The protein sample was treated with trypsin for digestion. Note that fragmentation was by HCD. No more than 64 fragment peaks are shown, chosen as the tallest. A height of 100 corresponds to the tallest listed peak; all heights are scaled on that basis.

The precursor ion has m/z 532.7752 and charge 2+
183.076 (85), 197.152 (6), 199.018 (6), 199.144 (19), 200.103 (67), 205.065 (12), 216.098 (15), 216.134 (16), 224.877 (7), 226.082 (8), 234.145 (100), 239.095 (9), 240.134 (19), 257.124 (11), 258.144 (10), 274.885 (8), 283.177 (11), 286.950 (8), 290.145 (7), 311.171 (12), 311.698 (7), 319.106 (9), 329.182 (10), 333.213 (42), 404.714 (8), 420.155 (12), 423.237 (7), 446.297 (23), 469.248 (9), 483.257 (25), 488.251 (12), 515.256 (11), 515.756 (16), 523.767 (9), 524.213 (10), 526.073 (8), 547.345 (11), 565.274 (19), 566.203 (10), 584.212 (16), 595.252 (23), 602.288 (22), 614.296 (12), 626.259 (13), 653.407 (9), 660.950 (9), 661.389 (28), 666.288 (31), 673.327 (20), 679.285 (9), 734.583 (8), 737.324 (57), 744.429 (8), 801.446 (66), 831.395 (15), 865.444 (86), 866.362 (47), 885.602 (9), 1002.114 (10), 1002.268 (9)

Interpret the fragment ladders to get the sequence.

With m/z 532.7752 and charge 2+, the precursor has a neutral mass of 1063.536 Da.

For the y series, read from the C-terminus and start from water plus a proton (19.018):
y2 234.145: +215.127 = tentatively K + S, order unknown
y3 333.213: +99.068 = V
y4 446.297: +113.084 = L/I
y5 547.345: +101.048 = T
y6 661.389: +114.044 = N
y8 865.444: +204.055 = tentatively C + T, or G + M(+15.99), order unknown
The last y ion falls 199.10 short of MH+, which corresponds to tentatively A + Q, order unknown

b series from the N-terminal end, starting value H+ (1.007):
b2 200.103: +199.096 = tentatively A + Q, order unknown
b3 257.124: +57.021 = G
b ion 831.395: +574.271 = unidentified residues
Beyond the last b ion, up to the whole peptide (MH+, less water): 215.14 = tentatively K + S, order unknown

Joining the ladders at b 257.124 and y 661.389: 147.04 = M(+15.99)

Combined: [199.096 Da]GM[Oxidation]NTLV[215.127 Da]. These steps give only the mass of each gap. Read L as L or I.

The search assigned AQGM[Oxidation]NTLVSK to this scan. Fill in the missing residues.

Gap 199.096 -> AQ (199.096)
Gap 215.127 -> SK (215.127)
Calculated mass 1063.533 Da; observed 1063.536 Da.

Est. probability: 0.99
Explained peaks: 183.076 -> b2-17 | 200.103 -> b2 | 205.065 -> internal GM[Oxidation] | 216.098 -> internal NT | 216.134 -> y2-18 | 234.145 -> y2 | 257.124 -> b3 | 311.171 -> internal NTL-18 | 319.106 -> internal GM[Oxidation]N | 329.182 -> internal NTL | 333.213 -> y3 | 404.714 -> y7^2 | 420.155 -> internal GM[Oxidation]NT | 446.297 -> y4 | 488.251 -> y9-18^2 | 523.767 -> precursor-18^2 | 547.345 -> y5 | 661.389 -> y6 | 744.429 -> y7-64 | 801.446 -> y8-64 | 831.395 -> b8 | 865.444 -> y8